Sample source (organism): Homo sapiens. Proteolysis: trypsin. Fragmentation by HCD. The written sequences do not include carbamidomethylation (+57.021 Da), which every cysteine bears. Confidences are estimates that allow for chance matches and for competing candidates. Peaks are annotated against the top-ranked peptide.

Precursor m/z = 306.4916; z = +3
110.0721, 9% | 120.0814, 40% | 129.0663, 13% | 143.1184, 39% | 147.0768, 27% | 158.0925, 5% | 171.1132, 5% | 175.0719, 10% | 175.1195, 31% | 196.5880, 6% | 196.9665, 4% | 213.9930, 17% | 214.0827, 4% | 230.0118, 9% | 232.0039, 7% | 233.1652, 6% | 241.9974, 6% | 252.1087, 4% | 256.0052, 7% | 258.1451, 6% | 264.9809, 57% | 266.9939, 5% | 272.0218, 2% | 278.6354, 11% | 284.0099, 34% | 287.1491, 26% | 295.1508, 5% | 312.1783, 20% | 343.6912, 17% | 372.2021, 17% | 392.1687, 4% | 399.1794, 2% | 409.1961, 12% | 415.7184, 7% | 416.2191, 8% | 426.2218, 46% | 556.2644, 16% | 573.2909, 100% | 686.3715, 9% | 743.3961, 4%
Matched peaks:
  175.1195 y1 +R
  312.1783 y2 +H
  426.2218 y3 +N
  573.2909 y4 +F
  287.1491 y4(2+)
  686.3715 y5 +L
  343.6912 y5(2+)
  743.3961 y6 +G
  372.2021 y6(2+)
  415.7184 y7(2+) +S
  175.0719 b2 +SS
  158.0925 y1-NH3
  295.1508 y2-NH3
  409.1961 y3-NH3
  556.2644 y4-NH3
  278.6354 y4-NH3(2+)
  214.0827 b3-H2O
  147.0768 a2
  143.1184 GL-CO internal
  171.1132 GL internal
  252.1087 NH internal
  258.1451 SGL internal
  399.1794 FNH internal
  110.0721 immonium H
  120.0814 immonium F
Hits:
  SSGLFNHR - high, 99%
PTMs: none
Theoretical neutral mass: 916.4515 Da
Bond coverage: 7 of 7
Protein match: Zinc finger and SCAN domain-containing protein 9 (ZSCAN9, O15535)
Position in protein: 294-301
Species: Homo sapiens
Order not fixed by the main ion series: none